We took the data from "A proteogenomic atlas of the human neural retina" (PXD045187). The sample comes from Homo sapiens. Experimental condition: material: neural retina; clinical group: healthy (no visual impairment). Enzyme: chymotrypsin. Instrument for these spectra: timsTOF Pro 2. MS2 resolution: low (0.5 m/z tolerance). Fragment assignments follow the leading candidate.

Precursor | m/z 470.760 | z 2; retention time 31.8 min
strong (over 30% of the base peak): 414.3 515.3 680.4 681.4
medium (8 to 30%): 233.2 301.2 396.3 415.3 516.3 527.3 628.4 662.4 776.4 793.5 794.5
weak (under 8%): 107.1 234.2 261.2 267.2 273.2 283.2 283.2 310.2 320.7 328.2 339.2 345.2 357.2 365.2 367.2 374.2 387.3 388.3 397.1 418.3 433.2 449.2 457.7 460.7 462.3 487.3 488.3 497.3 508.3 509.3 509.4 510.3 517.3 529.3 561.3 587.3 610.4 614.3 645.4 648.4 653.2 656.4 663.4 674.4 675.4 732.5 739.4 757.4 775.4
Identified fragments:
- 267.2: y2
- 508.3: y4
- 680.4: y6
- 793.5: y7
- 433.2: b4
- 561.3: b5
- 674.4: b6
- 662.4: y6-H2O
- 776.4: y7-NH3
- 301.2: b3-NH3
- 656.4: b6-H2O
- 757.4: b7-H2O
- 233.2: a2
- 681.4: y6 iso1
- 794.5: y7 iso1
Interpretation: FLGDKITF (99%)
Chemical formula: C46H69N9O12
Monoisotopic mass: 939.5066 Da
Bond coverage: 5 of 7
Source protein: Glutathione S-transferase Mu 2 (GSTM2, P28161)
Position in protein: 148-155
Observed mass: 939.505 Da